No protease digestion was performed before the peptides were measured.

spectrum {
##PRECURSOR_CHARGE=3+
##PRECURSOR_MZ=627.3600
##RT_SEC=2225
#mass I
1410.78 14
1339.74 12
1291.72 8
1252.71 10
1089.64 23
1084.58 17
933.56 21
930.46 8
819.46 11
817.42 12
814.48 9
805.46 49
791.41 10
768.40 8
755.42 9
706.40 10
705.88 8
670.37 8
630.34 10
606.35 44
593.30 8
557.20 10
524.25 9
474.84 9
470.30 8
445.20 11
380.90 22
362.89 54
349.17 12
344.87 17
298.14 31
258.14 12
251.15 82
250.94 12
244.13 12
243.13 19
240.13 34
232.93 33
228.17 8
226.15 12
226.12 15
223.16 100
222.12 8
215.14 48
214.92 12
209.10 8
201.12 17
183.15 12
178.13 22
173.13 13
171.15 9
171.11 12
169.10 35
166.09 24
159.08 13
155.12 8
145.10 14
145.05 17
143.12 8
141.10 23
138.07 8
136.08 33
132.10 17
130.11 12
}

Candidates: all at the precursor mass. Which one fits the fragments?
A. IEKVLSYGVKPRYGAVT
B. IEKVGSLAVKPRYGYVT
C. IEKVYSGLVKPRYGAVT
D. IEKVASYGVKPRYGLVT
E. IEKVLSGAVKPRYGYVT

Candidate D.

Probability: 99%
Annotation: 805.46 = y7 | 933.56 = y8 +K | 1089.64 = y10 +GV | 1252.71 = y11 +Y | 1339.74 = y12 +S | 670.37 = y12^2 | 1410.78 = y13 +A | 705.88 = y13^2 | 755.42 = y14^2 +V | 819.46 = y15^2 +K | 243.13 = b2 +IE | 470.30 = b4 +KV | 201.12 = y2-H2O | 215.14 = a2 | 240.13 = VAS-H2O internal | 258.14 = VAS internal | 136.08 = imm. Y